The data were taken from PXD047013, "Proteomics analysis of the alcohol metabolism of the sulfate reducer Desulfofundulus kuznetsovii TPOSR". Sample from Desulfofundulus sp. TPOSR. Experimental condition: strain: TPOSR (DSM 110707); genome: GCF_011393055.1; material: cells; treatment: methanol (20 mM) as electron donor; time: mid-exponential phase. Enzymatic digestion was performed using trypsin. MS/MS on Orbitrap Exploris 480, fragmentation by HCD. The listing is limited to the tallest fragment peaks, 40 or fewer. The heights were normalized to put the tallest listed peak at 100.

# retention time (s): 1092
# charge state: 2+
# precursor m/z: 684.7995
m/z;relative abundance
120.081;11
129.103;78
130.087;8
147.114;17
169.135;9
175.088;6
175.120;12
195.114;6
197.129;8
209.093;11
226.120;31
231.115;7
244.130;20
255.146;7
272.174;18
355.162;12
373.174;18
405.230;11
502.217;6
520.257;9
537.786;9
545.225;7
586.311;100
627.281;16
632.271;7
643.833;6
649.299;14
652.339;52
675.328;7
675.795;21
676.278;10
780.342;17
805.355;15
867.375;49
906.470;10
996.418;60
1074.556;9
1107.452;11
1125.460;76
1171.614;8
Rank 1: DKEESMEDMVR
Confidence: 0.99
Next best: none close
Theoretical neutral mass: 1367.5697 Da; Matched intensity: 50%; Bonds covered: 9 of 10; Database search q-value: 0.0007; Precursor neutral mass: 1367.584 Da; Stretches of unproven order: M9-V10
Ion assignments: 175.120 is y(1) +R, 405.230 is y(3) +MV, 520.257 is y(4) +D, 649.299 is y(5) +E, 780.342 is y(6) +M, 867.375 is y(7) +S, 996.418 is y(8) +E, 1125.460 is y(9) +E, 627.281 is y(10)(2+) +K, 244.130 is b(2) +DK, 373.174 is b(3) +E, 502.217 is b(4) +E, 632.271 is y(5)-NH3, 1107.452 is y(9)-H2O, 226.120 is b(2)-H2O, 355.162 is b(3)-H2O, 675.795 is precursor-H2O(2+), 676.278 is precursor-NH3(2+), 231.115 is int. MV